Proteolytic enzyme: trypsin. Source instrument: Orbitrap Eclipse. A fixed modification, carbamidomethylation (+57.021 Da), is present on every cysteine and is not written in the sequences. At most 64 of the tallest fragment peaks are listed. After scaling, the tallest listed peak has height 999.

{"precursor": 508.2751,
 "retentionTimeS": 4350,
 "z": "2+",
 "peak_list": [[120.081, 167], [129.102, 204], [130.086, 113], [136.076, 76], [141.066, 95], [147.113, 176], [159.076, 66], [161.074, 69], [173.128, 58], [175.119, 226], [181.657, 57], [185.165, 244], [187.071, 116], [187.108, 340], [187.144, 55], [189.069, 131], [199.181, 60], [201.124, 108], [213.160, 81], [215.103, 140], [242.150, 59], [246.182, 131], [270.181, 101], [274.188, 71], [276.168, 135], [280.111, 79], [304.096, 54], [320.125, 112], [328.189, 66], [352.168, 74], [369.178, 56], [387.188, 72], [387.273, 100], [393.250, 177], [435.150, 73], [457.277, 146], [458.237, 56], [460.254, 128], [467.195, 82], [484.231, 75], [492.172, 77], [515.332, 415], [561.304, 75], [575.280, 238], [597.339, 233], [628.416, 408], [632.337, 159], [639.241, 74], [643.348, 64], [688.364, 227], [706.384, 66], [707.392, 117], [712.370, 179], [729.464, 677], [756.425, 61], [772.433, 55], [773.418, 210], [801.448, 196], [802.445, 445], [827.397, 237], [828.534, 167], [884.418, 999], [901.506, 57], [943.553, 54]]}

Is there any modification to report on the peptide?
None.

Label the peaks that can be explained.
175.119 y_1 +R | 460.254 y_4 +VAD | 575.280 y_5 +D | 688.364 y_6 +L | 801.448 y_7 +L | 215.103 b_2 +DV | 328.189 b_3 +L | 187.108 a_2

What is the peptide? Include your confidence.
DVLLDVADR
Assignment confidence: 0.99
Close rivals: none in contention
Likely co-fragmented peptide: MGDDGFFVK, 2+, precursor 508.23. Ions: 147.113 y_1 | 189.069 b_2 | 246.182 y_2 | 304.096 b_3 | 393.250 y_3 | 597.339 y_5 | 712.370 y_6 | 827.397 y_7 | 884.418 y_8